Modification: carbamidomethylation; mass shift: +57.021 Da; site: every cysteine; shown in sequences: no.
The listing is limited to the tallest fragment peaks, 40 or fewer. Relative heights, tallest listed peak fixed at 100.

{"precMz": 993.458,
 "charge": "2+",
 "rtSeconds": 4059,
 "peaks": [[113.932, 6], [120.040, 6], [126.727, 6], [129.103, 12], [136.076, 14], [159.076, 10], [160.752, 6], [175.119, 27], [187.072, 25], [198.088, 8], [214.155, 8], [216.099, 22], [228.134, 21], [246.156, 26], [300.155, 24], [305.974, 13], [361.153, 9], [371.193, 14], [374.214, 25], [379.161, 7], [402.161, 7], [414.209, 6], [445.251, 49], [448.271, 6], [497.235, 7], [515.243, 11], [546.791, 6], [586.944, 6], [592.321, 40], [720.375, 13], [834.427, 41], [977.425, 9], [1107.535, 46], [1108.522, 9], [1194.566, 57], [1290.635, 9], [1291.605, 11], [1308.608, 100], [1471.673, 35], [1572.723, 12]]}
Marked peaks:
imm(Y) 136.08
a2+ 159.08
y1+ 175.12
b2+ 187.07
internal-NT-H2O 198.09
internal-NT 216.10
internal-IN 228.13
y2+ 246.16
b3+ 300.16
internal-SLC 361.15
y3+ 374.21
internal-NTY 379.16
y4+ 445.25
b5-H2O+ 497.24
b5+ 515.24
y5+ 592.32
y6+ 720.38
y7+ 834.43
y8-NH3+ 977.43
y9+ 1107.54
y10+ 1194.57
y11+ 1308.61
y12+ 1471.67
y13+ 1572.72
Match: N(+0.98)AINTYNSLCNQFAQAR, probability 0.98
Matched intensity: 83%
Species: Clostridioides difficile
Neutral mass: 1984.901 Da

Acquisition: Source species: Clostridioides difficile 630. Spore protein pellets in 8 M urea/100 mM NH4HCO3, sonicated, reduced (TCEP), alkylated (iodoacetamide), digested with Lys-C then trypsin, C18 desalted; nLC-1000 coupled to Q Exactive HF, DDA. Conditions of this sample: strain: 630; material: spores; extract: total spore proteins, urea 8 M. The digesting enzyme was trypsin. Setup: Q Exactive HF, HCD.